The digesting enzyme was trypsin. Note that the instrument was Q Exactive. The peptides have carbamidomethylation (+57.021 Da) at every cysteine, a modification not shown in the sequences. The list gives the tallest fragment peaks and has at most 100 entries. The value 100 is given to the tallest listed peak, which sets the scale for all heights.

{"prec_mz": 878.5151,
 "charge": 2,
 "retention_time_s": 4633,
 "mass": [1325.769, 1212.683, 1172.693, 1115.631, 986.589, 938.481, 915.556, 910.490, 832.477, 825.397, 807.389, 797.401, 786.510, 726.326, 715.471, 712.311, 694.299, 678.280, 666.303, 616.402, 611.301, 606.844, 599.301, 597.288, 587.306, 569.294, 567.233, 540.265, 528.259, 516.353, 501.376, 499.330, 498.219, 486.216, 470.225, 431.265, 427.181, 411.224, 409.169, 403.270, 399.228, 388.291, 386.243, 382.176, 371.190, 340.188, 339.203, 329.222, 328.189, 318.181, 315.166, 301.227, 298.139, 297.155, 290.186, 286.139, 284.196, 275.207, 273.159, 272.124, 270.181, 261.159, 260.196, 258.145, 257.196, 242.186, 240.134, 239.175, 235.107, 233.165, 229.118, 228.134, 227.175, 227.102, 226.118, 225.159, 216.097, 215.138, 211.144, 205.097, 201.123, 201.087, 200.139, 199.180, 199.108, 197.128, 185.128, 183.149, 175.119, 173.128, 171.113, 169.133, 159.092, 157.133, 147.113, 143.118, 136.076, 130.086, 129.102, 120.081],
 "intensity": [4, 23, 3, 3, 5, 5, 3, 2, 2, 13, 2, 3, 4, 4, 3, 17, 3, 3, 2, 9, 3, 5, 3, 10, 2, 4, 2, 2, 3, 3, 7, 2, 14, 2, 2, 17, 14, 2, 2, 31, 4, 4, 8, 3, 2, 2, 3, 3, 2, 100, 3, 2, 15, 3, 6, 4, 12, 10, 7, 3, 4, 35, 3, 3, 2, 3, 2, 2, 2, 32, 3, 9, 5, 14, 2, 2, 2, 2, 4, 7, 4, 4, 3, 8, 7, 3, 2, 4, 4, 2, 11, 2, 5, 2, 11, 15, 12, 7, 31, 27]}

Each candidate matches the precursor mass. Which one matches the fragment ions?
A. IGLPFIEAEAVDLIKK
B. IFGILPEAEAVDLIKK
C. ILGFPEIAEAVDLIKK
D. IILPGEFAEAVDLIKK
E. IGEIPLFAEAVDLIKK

Answer: B (IFGILPEAEAVDLIKK). b and y ions that find a matching peak: 12 for A, 16 for B, 13 for C, 10 for D and 10 for E.

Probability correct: 99%
Identified fragments: [(120.08, "imm. F"), (129.10, "y1-H2O"), (130.09, "y1-NH3"), (143.12, "int GI-CO"), (147.11, "y1"), (171.11, "int GI"), (183.15, "int LP-CO"), (199.11, "int PE-CO"), (199.18, "int IL-CO"), (201.09, "int EA"), (201.12, "int DL-CO"), (205.10, "int FG"), (211.14, "int LP"), (227.10, "int PE"), (227.18, "int IL"), (229.12, "int DL"), (233.17, "a2"), (242.19, "int IK"), (257.20, "y2-H2O"), (261.16, "b2"), (272.12, "int AEA"), (275.21, "y2"), (284.20, "int GIL"), (286.14, "int AVD"), (290.19, "a3"), (298.14, "int PEA"), (318.18, "b3"), (328.19, "int VDL"), (340.19, "int LPE"), (371.19, "int AEAV"), (388.29, "y3"), (403.27, "a4"), (411.22, "int LPEA"), (427.18, "int PEAE"), (431.27, "b4"), (498.22, "int PEAEA"), (501.38, "y4"), (597.29, "int PEAEAV"), (606.84, "y11(2+)"), (616.40, "y5"), (715.47, "y6"), (786.51, "y7"), (915.56, "y8"), (986.59, "y9"), (1115.63, "y10"), (1212.68, "y11"), (1325.77, "y12")]